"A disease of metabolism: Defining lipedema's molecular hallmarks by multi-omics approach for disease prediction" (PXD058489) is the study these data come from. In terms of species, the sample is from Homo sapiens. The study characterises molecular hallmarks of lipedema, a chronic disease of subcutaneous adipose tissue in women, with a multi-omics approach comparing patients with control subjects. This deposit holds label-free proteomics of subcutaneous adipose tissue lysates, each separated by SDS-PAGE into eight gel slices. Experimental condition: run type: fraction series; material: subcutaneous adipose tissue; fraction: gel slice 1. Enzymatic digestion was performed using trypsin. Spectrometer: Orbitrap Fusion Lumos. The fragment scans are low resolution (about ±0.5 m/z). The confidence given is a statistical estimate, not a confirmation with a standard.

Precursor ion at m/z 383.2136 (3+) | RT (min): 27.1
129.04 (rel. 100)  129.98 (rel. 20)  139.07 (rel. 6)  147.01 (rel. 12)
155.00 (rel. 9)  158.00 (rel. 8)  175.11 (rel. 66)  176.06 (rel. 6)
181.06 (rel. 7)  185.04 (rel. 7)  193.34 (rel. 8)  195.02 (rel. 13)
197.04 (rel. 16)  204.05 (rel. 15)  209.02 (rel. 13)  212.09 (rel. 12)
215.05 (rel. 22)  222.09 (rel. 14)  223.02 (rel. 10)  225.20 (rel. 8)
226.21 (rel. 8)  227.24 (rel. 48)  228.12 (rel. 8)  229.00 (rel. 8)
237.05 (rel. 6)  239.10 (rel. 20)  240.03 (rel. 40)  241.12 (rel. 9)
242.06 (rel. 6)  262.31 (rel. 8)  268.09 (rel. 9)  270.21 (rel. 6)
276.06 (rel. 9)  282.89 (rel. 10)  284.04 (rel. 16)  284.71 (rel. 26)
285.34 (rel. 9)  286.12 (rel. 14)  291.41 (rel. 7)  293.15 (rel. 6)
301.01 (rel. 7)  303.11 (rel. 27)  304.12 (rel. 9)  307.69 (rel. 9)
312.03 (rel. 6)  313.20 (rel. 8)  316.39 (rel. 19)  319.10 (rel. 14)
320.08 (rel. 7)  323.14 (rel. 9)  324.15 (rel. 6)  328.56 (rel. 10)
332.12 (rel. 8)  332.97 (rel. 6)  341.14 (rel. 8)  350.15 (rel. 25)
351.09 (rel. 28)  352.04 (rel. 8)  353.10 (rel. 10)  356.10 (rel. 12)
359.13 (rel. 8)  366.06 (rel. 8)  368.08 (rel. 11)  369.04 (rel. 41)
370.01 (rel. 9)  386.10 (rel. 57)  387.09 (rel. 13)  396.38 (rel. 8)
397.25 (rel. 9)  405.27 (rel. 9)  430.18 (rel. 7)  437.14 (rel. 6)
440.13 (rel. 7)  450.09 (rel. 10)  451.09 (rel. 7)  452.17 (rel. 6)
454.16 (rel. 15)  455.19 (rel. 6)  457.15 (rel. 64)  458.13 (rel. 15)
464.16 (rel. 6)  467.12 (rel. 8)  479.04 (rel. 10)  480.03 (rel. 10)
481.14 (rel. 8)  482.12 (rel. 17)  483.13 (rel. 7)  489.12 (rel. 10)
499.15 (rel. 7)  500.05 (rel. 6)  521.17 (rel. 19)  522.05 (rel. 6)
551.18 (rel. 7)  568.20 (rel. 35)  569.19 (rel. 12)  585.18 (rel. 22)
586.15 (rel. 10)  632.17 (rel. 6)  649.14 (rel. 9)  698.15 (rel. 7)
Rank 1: QKEIQAM[Oxidation]KR (high, 99%)
Modifications: oxidation on M7
Chemical formula: C47H86N16O15S
Monoisotopic mass: 1146.6179 Da
Intensity explained: 31%
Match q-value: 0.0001
From protein: Spectrin alpha chain, erythrocytic 1 (SPTA1, P02549)
Position in protein: 2203-2211
Order not fixed by the main ion series: Q1-K2
Fragment assignments:
b2++: 129.04
y1: 175.11
b2-H2O: 239.10
b2-NH3: 240.03
y2: 303.11
b3-H2O: 368.08
b3-NH3: 369.04
b3-NH3 M+1: 370.01
b3: 386.10
b3 M+1: 387.09
y3: 450.09
b4: 499.15
y4: 521.17
y4 M+1: 522.05
y5: 649.14